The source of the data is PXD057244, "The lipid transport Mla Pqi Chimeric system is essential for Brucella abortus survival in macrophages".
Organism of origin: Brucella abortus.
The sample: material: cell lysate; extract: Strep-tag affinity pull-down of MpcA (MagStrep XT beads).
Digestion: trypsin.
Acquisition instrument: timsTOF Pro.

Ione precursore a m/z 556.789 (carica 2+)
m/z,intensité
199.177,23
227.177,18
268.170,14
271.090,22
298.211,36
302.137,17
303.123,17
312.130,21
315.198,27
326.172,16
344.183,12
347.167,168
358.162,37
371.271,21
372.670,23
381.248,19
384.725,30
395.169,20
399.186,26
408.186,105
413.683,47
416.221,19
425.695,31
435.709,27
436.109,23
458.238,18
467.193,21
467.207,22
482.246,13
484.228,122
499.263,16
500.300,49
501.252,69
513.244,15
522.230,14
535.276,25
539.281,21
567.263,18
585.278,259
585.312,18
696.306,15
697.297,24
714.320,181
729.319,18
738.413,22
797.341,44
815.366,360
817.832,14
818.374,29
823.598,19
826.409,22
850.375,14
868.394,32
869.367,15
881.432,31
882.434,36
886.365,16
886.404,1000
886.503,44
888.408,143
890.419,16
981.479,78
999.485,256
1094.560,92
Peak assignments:
ion	m/z
y3	347.17
y4	484.23
y5	585.28
y6	714.32
y7	815.37
y7 2+	408.19
y8	886.40
y9	999.49
b2	227.18
b3	298.21
b8	881.43
y4-NH3	467.19
y5-H2O	567.26
y6-H2O	696.31
y6-NH3	697.30
y7-H2O	797.34
y7-H2O 2+	399.19
y8-H2O	868.39
y8-NH3	869.37
y9-H2O	981.48
b4-H2O	381.25
a2	199.18
int(ATE)	302.14
Suggested sequence: ILATETHDGR
Chance of being right: 0.99
Modifications: none
Theoretical neutral mass: 1111.5622 Da
Matched intensity: 71%
Cleavages seen: 8 of 9
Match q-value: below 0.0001
Protein match: Riboflavin biosynthesis protein RibD (ribD, Q57DY3)
Residues: 277-286
Organism: Brucella abortus
Order taken from the database: G9-R10